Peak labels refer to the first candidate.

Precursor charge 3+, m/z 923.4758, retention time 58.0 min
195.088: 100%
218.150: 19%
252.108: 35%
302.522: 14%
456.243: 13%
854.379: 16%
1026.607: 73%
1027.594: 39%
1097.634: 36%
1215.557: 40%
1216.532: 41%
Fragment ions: y2 218.15, y11 1026.61, y12 1097.63, b2 195.09, b3 252.11, b9 854.38, b12 1215.56, int PETK 456.24
Putative IDs:
1) GHGAM(ox)IAAEFVDPETKAPNAALTAAVAK isolated at M+1 [0.90]
Modifications: oxidation on M5
Matched intensity: 78%
Neutral mass: 2767.406 Da (M+1 peak)

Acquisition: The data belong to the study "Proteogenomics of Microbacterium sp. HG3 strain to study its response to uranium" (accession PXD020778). Taxonomy: Microbacterium sp. Conditions of this sample: strain: HG3. Proteins were proteolysed with trypsin. Data were collected on Q Exactive HF.